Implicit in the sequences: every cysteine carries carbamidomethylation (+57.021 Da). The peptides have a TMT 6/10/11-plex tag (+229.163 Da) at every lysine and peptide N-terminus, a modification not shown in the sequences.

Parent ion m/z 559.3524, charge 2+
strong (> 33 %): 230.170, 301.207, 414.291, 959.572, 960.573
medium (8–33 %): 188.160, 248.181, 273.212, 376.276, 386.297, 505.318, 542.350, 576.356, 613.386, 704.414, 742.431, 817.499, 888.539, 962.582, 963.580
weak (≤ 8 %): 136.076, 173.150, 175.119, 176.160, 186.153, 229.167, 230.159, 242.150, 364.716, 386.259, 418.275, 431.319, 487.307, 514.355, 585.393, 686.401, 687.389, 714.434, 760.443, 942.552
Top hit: ALGAAEK
Chance of being right: 99%
Modified residues: only the fixed ones | Calculated monoisotopic mass: 1116.6909 Da | Precursor error: -0.5 ppm | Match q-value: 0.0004 | Order not fixed by the main ion series: G3-A4
Peak identities: 230.170 is whole tag, 242.150 is LGA internal, 273.212 is a1, 301.207 is b1, 376.276 is y1, 386.297 is a2, 414.291 is b2, 487.307 is y2-H2O, 505.318 is y2, 514.355 is a4, 542.350 is b4, 576.356 is y3, 585.393 is a5, 613.386 is b5, 686.401 is y5-H2O, 687.389 is y5-NH3, 704.414 is y5, 714.434 is a6, 742.431 is b6, 817.499 is y6

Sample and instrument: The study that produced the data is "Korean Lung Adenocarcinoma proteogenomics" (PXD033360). Organism(s): Homo sapiens. Experimental condition: material: lung tissue; clinical group: never-smoker lung adenocarcinoma without EGFR or ALK alteration; extract: tryptic peptides, high-pH reversed-phase fraction, global proteome; fraction: 20. Proteins were digested with trypsin. Acquisition: HCD on Q Exactive.